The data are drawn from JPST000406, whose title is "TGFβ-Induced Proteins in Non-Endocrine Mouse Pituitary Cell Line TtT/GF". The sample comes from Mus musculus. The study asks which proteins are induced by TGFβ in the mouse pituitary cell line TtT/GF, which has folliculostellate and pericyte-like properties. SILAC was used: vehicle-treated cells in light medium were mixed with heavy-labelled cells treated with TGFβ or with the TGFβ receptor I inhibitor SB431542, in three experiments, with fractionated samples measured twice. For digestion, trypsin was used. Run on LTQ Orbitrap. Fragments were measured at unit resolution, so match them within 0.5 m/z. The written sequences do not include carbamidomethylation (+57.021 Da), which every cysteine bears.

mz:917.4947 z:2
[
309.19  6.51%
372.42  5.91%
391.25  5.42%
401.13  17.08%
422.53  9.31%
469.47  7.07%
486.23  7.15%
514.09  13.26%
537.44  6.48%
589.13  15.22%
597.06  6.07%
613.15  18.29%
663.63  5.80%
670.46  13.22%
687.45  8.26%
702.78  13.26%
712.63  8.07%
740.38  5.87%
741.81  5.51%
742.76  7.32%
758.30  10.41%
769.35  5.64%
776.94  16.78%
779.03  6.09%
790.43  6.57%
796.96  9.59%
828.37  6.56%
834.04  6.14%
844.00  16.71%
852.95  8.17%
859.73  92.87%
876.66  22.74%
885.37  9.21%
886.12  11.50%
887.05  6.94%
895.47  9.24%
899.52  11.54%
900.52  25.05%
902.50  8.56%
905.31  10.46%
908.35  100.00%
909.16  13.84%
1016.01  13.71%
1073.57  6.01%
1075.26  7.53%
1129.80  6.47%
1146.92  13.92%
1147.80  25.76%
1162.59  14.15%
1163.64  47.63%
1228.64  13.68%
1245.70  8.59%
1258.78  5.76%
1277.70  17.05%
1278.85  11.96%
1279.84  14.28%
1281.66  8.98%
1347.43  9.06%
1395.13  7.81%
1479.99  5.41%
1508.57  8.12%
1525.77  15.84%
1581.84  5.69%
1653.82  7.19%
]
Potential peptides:
1. QLIMANPQM[+15.9949]QQLIQR[+6.0201] (likely)
2. QLIM[+15.9949]ANPQMQQLIQR[+6.0201] (unlikely)
The site of the modification is ambiguous.
Ions assigned (best match): [(309.19, "y2+"), (422.53, "y3+"), (486.23, "b4+"), (663.63, "y5+"), (796.96, "y13++"), (908.35, "prec-H2O++"), (1163.64, "y9+"), (1277.70, "y10+"), (1278.85, "y10+ iso1"), (1281.66, "b11-H2O+"), (1479.99, "y12+"), (1525.77, "b13+"), (1653.82, "b14+")]